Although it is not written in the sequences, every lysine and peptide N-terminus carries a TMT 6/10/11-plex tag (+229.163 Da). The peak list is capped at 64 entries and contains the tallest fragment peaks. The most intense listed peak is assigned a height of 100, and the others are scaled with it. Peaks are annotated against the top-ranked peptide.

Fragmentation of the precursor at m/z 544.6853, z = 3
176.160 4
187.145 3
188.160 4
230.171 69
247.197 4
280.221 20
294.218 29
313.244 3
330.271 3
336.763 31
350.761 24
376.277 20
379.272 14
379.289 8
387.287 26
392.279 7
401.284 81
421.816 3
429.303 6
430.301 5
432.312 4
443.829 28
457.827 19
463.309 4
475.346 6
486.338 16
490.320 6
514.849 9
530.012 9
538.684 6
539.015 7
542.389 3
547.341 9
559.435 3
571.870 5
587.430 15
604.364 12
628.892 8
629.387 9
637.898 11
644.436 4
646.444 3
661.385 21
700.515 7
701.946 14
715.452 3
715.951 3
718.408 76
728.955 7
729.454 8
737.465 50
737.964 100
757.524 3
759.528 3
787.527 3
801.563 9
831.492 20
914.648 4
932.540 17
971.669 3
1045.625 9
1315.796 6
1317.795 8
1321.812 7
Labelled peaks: b3++ (401.28) | y6+ (718.41) | whole tag (230.17) | b1++ (294.22) | b2++ (350.76) | y5+ (661.39) | y1+ (376.28) | y7+ (831.49) | b4++ (457.83) | y8+ (932.54) | b5++ (486.34) | b1+ (587.43) | y4+ (604.36) | y9+ (1045.63) | b3+ (801.56) | b6++ (514.85) | y3+ (547.34) | b9++ (628.89) | b3-H2O++ (392.28) | p-NH3+++ (539.02) | b2+ (700.52) | y2+ (490.32) | p-H2O+++ (538.68) | b8++ (571.87) | b4+ (914.65) | a1+ (559.44) | b5+ (971.67)
Best candidate: KITIGGGGNK (0.99)
Molecular formula: C64[13C]12H133N16[15N]3O19 | Monoisotopic mass: 1631.0339 Da | Mass error: +0.1 ppm | Share of listed intensity explained: 54% | Backbone bonds with an ion: 9 of 9 | Precursor neutral mass: 1631.034 Da | Residues whose order the peaks leave open: none

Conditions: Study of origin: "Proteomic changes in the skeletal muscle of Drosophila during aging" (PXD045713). organism=Drosophila melanogaster. Experimental condition: run type: fraction series; strain: w1118; material: thorax (skeletal muscle), male; mixed conditions: age 1 week and 8 weeks; fraction: 14. The sample was digested using trypsin. The instrument in this experiment was Orbitrap Fusion; ions were fragmented by HCD.